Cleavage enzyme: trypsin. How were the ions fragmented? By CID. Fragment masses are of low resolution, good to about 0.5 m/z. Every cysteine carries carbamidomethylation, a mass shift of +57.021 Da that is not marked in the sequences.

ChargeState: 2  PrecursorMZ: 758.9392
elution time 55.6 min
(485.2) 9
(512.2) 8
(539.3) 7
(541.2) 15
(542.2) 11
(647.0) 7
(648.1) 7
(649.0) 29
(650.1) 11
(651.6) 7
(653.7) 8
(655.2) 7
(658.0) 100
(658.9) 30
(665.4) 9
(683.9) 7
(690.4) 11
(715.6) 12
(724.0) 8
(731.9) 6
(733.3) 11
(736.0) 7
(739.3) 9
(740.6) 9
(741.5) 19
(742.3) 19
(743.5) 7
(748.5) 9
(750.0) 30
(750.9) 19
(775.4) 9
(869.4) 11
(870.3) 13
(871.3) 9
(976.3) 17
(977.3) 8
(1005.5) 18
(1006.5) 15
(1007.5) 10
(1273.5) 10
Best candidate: SDPVIHTLLPLSPK (0.99)
Bond coverage: 4 of 13
Fragment matches: 512.2 [b5], 541.2 [y5], 658.0 [y12^2], 750.0 [parent-H2O^2], 976.3 [b9], 977.3 [b9 M+1], 1005.5 [y9], 1006.5 [y9 M+1], 1273.5 [b12]